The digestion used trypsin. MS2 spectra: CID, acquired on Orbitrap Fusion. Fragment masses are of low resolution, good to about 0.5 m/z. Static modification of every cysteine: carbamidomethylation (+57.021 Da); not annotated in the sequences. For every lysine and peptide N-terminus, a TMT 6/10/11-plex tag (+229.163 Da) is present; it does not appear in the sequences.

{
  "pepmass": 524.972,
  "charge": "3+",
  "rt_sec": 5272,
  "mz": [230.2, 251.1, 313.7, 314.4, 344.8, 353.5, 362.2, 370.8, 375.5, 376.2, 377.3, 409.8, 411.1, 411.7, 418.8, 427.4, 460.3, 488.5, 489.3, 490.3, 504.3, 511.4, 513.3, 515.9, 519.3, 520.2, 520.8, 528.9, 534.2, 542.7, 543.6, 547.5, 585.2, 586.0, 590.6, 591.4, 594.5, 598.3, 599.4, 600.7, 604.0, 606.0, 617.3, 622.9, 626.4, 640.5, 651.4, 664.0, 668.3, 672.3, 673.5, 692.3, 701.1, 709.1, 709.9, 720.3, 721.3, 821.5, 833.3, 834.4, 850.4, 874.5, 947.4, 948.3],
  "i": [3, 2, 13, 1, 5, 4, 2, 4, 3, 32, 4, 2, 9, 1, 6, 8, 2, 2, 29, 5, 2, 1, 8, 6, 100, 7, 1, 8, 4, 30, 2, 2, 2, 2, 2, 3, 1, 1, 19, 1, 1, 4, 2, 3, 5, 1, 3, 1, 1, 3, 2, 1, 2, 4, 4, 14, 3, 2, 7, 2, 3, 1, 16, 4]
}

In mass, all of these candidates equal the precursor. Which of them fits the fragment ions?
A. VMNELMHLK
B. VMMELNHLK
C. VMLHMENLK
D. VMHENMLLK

Candidate B. Matched fragment ions of the b and y series: 9 for A, 14 for B, 6 for C and 7 for D.

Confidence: 0.99
Annotated peaks:
| m/z | ion |
|---|---|
| 376.2 | y1 |
| 489.3 | y2 |
| 626.4 | y3 |
| 313.7 | y3++ |
| 370.8 | y4++ |
| 427.4 | y5++ |
| 622.9 | y8++ |
| 591.4 | b3 |
| 720.3 | b4 |
| 833.3 | b5 |
| 947.4 | b6 |
| 542.7 | b7++ |
| 599.4 | b8++ |
| 519.3 | precursor-H2O+++ |
| 377.3 | y1 isotope |
| 490.3 | y2 isotope |
| 721.3 | b4 isotope |
| 834.4 | b5 isotope |
| 948.3 | b6 isotope |